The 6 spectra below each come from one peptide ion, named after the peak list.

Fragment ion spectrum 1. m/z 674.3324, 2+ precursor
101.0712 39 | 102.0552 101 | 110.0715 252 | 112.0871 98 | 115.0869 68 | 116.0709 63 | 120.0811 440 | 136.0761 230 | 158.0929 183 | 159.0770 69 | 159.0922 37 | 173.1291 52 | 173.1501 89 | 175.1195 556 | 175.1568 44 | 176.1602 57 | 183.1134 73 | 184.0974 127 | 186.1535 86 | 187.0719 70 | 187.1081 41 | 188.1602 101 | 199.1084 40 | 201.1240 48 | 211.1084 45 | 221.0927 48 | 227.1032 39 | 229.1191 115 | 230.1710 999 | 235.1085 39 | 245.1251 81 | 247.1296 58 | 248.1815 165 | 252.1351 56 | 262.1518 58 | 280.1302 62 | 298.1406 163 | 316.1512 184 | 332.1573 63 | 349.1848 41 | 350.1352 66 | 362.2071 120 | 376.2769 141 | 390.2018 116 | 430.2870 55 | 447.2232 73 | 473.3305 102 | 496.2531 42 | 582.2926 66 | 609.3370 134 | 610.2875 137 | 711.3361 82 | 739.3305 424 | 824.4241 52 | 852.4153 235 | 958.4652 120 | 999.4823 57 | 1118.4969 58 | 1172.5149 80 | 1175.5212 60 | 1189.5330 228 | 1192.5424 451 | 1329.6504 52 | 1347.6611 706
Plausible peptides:
1. [TMT6plex]-C[Carbamidomethyl]GYELFSSR	0.99
Source protein: Methionine-R-sulfoxide reductase B1 (MSRB1, Q9NZV6)
Annotated peaks:
101.0712 39 = ? | 102.0552 101 = imm. E | 110.0715 252 = ? | 112.0871 98 = imm. R-17 | 115.0869 68 = ? | 116.0709 63 = ? | 120.0811 440 = imm. F | 136.0761 230 = imm. Y | 158.0929 183 = y1-17 | 159.0770 69 = ? | 159.0922 37 = ? | 173.1291 52 = ? | 173.1501 89 = ? | 175.1195 556 = y1 | 175.1568 44 = ? | 176.1602 57 = ? | 183.1134 73 = ? | 184.0974 127 = ? | 186.1535 86 = ? | 187.0719 70 = ? | 187.1081 41 = ? | 188.1602 101 = ? | 199.1084 40 = ? | 201.1240 48 = ? | 211.1084 45 = ? | 221.0927 48 = ? | 227.1032 39 = ? | 229.1191 115 = ? | 230.1710 999 = intact tag | 235.1085 39 = ? | 245.1251 81 = y2-17 | 247.1296 58 = ? | 248.1815 165 = ? | 252.1351 56 = ? | 262.1518 58 = y2 | 280.1302 62 = ? | 298.1406 163 = ? | 316.1512 184 = ? | 332.1573 63 = y3-17 | 349.1848 41 = y3 | 350.1352 66 = int(GYE) | 362.2071 120 = a1 | 376.2769 141 = ? | 390.2018 116 = b1 | 430.2870 55 = ? | 447.2232 73 = b2 | 473.3305 102 = ? | 496.2531 42 = y4 | 582.2926 66 = a3 | 609.3370 134 = y5 | 610.2875 137 = b3 | 711.3361 82 = a4 | 739.3305 424 = b4 | 824.4241 52 = a5 | 852.4153 235 = b5 | 958.4652 120 = y8 | 999.4823 57 = b6 | 1118.4969 58 = ? | 1172.5149 80 = ? | 1175.5212 60 = ? | 1189.5330 228 = ? | 1192.5424 451 = ? | 1329.6504 52 = ? | 1347.6611 706 = precursor

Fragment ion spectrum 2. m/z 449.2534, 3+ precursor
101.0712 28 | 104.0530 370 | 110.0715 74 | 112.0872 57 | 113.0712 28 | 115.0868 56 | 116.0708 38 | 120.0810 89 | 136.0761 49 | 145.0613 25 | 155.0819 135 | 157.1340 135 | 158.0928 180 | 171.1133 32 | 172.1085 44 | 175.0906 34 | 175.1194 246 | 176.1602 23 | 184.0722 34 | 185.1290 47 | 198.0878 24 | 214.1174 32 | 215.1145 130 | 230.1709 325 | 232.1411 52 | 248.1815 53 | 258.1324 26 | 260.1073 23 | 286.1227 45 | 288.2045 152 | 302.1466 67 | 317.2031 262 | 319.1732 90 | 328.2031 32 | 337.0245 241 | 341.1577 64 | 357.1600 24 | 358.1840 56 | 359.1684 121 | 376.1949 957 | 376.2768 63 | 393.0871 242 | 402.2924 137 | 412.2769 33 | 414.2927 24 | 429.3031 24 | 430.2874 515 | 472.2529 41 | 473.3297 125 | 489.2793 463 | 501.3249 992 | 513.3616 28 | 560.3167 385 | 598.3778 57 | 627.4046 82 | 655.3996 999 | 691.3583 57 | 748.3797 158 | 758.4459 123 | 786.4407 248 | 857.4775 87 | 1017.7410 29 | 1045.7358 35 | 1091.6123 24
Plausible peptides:
1. [TMT6plex]-SLAPGMALGSGR	0.99
Source protein: Ladinin-1 (LAD1, O00515)
Annotated peaks:
101.0712 28 = ? | 104.0530 370 = imm. M | 110.0715 74 = ? | 112.0872 57 = imm. R-17 | 113.0712 28 = ? | 115.0868 56 = ? | 116.0708 38 = ? | 120.0810 89 = ? | 136.0761 49 = ? | 145.0613 25 = int(GS) | 155.0819 135 = int(PG) | 157.1340 135 = int(LA-28) | 158.0928 180 = y1-17 | 171.1133 32 = int(LG) | 172.1085 44 = ? | 175.0906 34 = ? | 175.1194 246 = y1 | 176.1602 23 = ? | 184.0722 34 = ? | 185.1290 47 = int(LA) | 198.0878 24 = ? | 214.1174 32 = ? | 215.1145 130 = y2-17 | 230.1709 325 = intact tag | 232.1411 52 = y2 | 248.1815 53 = ? | 258.1324 26 = ? | 260.1073 23 = int(GMA) | 286.1227 45 = int(PGM) | 288.2045 152 = ? | 302.1466 67 = y3-17 | 317.2031 262 = b1 | 319.1732 90 = y3 | 328.2031 32 = ? | 337.0245 241 = ? | 341.1577 64 = ? | 357.1600 24 = int(APGM) | 358.1840 56 = y4-18 | 359.1684 121 = y4-17 | 376.1949 957 = y4 | 376.2768 63 = ? | 393.0871 242 = ? | 402.2924 137 = a2 | 412.2769 33 = b2-18 | 414.2927 24 = ? | 429.3031 24 = ? | 430.2874 515 = b2 | 472.2529 41 = y5-17 | 473.3297 125 = a3 | 489.2793 463 = y5 | 501.3249 992 = b3 | 513.3616 28 = ? | 560.3167 385 = y6 | 598.3778 57 = b4 | 627.4046 82 = a5 | 655.3996 999 = b5 | 691.3583 57 = y7 | 748.3797 158 = y8 | 758.4459 123 = a6 | 786.4407 248 = b6 | 857.4775 87 = b7 | 1017.7410 29 = ? | 1045.7358 35 = ? | 1091.6123 24 = ?

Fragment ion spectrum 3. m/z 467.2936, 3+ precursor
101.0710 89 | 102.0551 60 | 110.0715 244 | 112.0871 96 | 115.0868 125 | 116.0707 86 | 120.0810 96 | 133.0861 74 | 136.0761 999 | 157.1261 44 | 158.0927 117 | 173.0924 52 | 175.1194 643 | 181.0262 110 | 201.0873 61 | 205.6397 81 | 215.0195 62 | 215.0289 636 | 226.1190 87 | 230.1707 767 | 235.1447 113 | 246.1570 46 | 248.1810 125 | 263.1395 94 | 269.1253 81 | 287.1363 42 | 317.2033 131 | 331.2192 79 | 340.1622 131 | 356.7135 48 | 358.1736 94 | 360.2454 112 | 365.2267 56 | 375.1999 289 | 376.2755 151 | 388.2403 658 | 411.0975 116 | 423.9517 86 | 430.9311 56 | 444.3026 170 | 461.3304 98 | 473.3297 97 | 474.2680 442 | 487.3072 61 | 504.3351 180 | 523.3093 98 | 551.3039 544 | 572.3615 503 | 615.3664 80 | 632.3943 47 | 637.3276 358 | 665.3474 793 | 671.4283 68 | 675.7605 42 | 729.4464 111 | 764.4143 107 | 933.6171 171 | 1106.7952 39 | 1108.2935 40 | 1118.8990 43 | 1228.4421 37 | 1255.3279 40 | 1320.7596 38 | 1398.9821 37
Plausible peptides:
1. [TMT6plex]-TIQVPQQK[TMT6plex]	0.90
Source protein: Polymerase delta-interacting protein 3 (POLDIP3, Q9BY77)
Annotated peaks:
101.0710 89 = imm. Q | 102.0551 60 = ? | 110.0715 244 = ? | 112.0871 96 = ? | 115.0868 125 = ? | 116.0707 86 = ? | 120.0810 96 = ? | 133.0861 74 = ? | 136.0761 999 = ? | 157.1261 44 = ? | 158.0927 117 = ? | 173.0924 52 = ? | 175.1194 643 = ? | 181.0262 110 = ? | 201.0873 61 = ? | 205.6397 81 = ? | 215.0195 62 = ? | 215.0289 636 = ? | 226.1190 87 = ? | 230.1707 767 = intact tag | 235.1447 113 = ? | 246.1570 46 = ? | 248.1810 125 = ? | 263.1395 94 = ? | 269.1253 81 = ? | 287.1363 42 = ? | 317.2033 131 = ? | 331.2192 79 = b1 | 340.1622 131 = ? | 356.7135 48 = y4-17^2 | 358.1736 94 = ? | 360.2454 112 = ? | 365.2267 56 = y4^2 | 375.1999 289 = ? | 376.2755 151 = y1 | 388.2403 658 = ? | 411.0975 116 = ? | 423.9517 86 = ? | 430.9311 56 = ? | 444.3026 170 = b2 | 461.3304 98 = ? | 473.3297 97 = ? | 474.2680 442 = ? | 487.3072 61 = y2-17 | 504.3351 180 = y2 | 523.3093 98 = ? | 551.3039 544 = ? | 572.3615 503 = b3 | 615.3664 80 = y3-17 | 632.3943 47 = y3 | 637.3276 358 = ? | 665.3474 793 = ? | 671.4283 68 = b4 | 675.7605 42 = ? | 729.4464 111 = y4 | 764.4143 107 = ? | 933.6171 171 = ? | 1106.7952 39 = ? | 1108.2935 40 = ? | 1118.8990 43 = ? | 1228.4421 37 = ? | 1255.3279 40 = ? | 1320.7596 38 = ? | 1398.9821 37 = ?

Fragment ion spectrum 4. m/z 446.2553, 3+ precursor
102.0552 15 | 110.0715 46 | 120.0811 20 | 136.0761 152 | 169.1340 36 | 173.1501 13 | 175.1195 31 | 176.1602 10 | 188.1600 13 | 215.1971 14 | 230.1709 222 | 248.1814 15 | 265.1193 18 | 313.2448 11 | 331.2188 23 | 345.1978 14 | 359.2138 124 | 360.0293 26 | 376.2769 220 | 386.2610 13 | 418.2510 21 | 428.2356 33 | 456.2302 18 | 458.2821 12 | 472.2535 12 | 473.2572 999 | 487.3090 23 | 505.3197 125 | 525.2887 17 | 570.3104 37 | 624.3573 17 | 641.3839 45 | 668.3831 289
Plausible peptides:
1. [TMT6plex]-ENPVYEK[TMT6plex]	0.99
Source protein: Large ribosomal subunit protein uL18 (RPL5, P46777)
Annotated peaks:
102.0552 15 = imm. E | 110.0715 46 = ? | 120.0811 20 = ? | 136.0761 152 = imm. Y | 169.1340 36 = ? | 173.1501 13 = ? | 175.1195 31 = ? | 176.1602 10 = ? | 188.1600 13 = ? | 215.1971 14 = ? | 230.1709 222 = intact tag | 248.1814 15 = ? | 265.1193 18 = ? | 313.2448 11 = ? | 331.2188 23 = a1 | 345.1978 14 = ? | 359.2138 124 = b1 | 360.0293 26 = ? | 376.2769 220 = y1 | 386.2610 13 = ? | 418.2510 21 = ? | 428.2356 33 = ? | 456.2302 18 = b2-17 | 458.2821 12 = ? | 472.2535 12 = ? | 473.2572 999 = b2 | 487.3090 23 = y2-18 | 505.3197 125 = y2 | 525.2887 17 = ? | 570.3104 37 = b3 | 624.3573 17 = ? | 641.3839 45 = ? | 668.3831 289 = y3

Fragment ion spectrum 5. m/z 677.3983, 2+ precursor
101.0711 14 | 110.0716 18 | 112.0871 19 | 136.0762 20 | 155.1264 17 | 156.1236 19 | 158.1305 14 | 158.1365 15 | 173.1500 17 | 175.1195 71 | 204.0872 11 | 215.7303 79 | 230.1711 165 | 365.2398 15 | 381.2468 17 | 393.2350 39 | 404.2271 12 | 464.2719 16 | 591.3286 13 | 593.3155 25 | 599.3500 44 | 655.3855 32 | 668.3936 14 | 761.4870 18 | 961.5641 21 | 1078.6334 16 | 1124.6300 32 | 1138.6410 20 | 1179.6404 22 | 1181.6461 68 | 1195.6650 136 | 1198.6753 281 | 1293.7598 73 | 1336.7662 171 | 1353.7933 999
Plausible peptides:
1. [TMT6plex]-YAEK[TMT6plex]QTR	0.90
Source protein: Calponin-3 (CNN3, Q15417)
Annotated peaks:
101.0711 14 = imm. Q | 110.0716 18 = ? | 112.0871 19 = imm. R-17 | 136.0762 20 = imm. Y | 155.1264 17 = ? | 156.1236 19 = ? | 158.1305 14 = ? | 158.1365 15 = ? | 173.1500 17 = ? | 175.1195 71 = y1 | 204.0872 11 = ? | 215.7303 79 = ? | 230.1711 165 = intact tag | 365.2398 15 = a1 | 381.2468 17 = y4^2 | 393.2350 39 = b1 | 404.2271 12 = y3 | 464.2719 16 = b2 | 591.3286 13 = ? | 593.3155 25 = b3 | 599.3500 44 = ? | 655.3855 32 = ? | 668.3936 14 = precursor-18^2 | 761.4870 18 = y4 | 961.5641 21 = y6 | 1078.6334 16 = b5 | 1124.6300 32 = ? | 1138.6410 20 = ? | 1179.6404 22 = ? | 1181.6461 68 = ? | 1195.6650 136 = ? | 1198.6753 281 = ? | 1293.7598 73 = ? | 1336.7662 171 = ? | 1353.7933 999 = precursor

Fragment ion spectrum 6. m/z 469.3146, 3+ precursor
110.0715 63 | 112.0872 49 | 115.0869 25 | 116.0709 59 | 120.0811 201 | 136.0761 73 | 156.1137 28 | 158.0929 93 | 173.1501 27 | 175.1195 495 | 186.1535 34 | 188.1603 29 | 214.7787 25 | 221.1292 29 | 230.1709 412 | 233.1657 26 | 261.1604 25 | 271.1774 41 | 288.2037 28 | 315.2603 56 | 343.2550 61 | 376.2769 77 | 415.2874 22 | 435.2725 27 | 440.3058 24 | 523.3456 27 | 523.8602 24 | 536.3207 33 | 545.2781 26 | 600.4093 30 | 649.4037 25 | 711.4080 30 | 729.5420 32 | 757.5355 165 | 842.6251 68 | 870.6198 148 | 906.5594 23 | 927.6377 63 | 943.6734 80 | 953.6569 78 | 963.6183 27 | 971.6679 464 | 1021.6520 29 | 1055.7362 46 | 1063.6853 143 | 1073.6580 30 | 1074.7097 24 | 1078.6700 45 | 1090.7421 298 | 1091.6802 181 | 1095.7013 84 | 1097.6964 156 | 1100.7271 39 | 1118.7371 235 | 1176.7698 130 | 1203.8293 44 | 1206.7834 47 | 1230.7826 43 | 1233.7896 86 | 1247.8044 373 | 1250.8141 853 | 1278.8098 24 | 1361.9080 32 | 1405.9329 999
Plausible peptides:
1. [TMT6plex]-LGK[TMT6plex]ITFIR	0.99
Source protein: Ubiquitin recognition factor in ER-associated degradation protein 1 (UFD1, Q92890)
Annotated peaks:
110.0715 63 = ? | 112.0872 49 = imm. R-17 | 115.0869 25 = ? | 116.0709 59 = ? | 120.0811 201 = imm. F | 136.0761 73 = ? | 156.1137 28 = ? | 158.0929 93 = y1-17 | 173.1501 27 = ? | 175.1195 495 = y1 | 186.1535 34 = ? | 188.1603 29 = ? | 214.7787 25 = ? | 221.1292 29 = ? | 230.1709 412 = intact tag | 233.1657 26 = ? | 261.1604 25 = ? | 271.1774 41 = y2-17 | 288.2037 28 = y2 | 315.2603 56 = a1 | 343.2550 61 = b1 | 376.2769 77 = ? | 415.2874 22 = ? | 435.2725 27 = y3 | 440.3058 24 = ? | 523.3456 27 = y7-18^2 | 523.8602 24 = ? | 536.3207 33 = y4 | 545.2781 26 = ? | 600.4093 30 = ? | 649.4037 25 = y5 | 711.4080 30 = ? | 729.5420 32 = a3 | 757.5355 165 = b3 | 842.6251 68 = a4 | 870.6198 148 = b4 | 906.5594 23 = ? | 927.6377 63 = ? | 943.6734 80 = a5 | 953.6569 78 = b5-18 | 963.6183 27 = ? | 971.6679 464 = b5 | 1021.6520 29 = ? | 1055.7362 46 = ? | 1063.6853 143 = y7 | 1073.6580 30 = ? | 1074.7097 24 = ? | 1078.6700 45 = ? | 1090.7421 298 = a6 | 1091.6802 181 = ? | 1095.7013 84 = ? | 1097.6964 156 = ? | 1100.7271 39 = b6-18 | 1118.7371 235 = b6 | 1176.7698 130 = ? | 1203.8293 44 = ? | 1206.7834 47 = ? | 1230.7826 43 = ? | 1233.7896 86 = ? | 1247.8044 373 = ? | 1250.8141 853 = ? | 1278.8098 24 = ? | 1361.9080 32 = ? | 1405.9329 999 = precursor

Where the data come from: The sample was obtained from Homo sapiens. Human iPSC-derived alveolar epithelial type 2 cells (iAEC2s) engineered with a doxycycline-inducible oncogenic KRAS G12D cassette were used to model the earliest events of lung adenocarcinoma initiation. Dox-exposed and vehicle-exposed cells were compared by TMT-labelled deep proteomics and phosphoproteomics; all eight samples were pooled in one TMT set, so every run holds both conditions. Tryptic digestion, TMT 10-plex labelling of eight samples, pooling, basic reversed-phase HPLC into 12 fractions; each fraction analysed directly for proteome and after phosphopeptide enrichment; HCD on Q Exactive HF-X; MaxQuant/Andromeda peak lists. Digestion: trypsin. For these measurements the instrument was Q Exactive HF-X. Processing: isotope clusters collapsed and converted to charge 1; other peaks left as measured.